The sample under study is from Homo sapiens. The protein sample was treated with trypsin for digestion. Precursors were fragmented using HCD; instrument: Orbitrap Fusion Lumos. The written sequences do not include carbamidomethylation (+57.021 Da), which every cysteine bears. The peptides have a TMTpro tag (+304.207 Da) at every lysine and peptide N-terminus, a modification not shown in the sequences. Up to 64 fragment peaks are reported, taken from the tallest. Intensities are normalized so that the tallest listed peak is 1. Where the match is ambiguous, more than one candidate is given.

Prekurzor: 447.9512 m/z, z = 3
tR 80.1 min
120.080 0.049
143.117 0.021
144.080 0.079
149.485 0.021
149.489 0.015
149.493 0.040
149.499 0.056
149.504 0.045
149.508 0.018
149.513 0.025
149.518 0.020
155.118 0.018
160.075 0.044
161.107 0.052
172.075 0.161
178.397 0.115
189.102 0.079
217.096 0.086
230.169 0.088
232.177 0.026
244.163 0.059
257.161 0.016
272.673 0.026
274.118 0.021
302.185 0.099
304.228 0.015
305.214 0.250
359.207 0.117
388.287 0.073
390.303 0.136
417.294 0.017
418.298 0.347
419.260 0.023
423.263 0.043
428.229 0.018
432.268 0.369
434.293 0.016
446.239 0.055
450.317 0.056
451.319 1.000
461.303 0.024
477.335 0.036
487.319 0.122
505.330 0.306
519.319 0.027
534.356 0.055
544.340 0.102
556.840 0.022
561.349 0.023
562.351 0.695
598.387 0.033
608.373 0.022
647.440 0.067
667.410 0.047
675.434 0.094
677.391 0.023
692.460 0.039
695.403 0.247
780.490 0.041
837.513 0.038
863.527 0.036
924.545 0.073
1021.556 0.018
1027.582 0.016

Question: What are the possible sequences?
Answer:
1) LSGLS[Dehydrated]FK (prob. 90%)

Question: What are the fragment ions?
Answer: 120.080 (imm F); 189.102 (int. S[Dehydrated]F-CO); 217.096 (int. S[Dehydrated]F); 305.214 (intact tag); 390.303 (a1); 418.298 (b1); 419.260 (y5^2+); 434.293 (y1-NH3); 451.319 (y1); 477.335 (a2); 487.319 (b2-H2O); 505.330 (b2); 534.356 (a3); 544.340 (b3-H2O); 562.351 (b3); 598.387 (y2); 647.440 (a4); 667.410 (y3); 675.434 (b4); 780.490 (y4); 837.513 (y5); 924.545 (y6)

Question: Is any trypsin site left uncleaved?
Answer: Missed cleavages: none.

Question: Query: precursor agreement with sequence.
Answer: The m/z calculates to 447.9510, so the error is +0.3 ppm.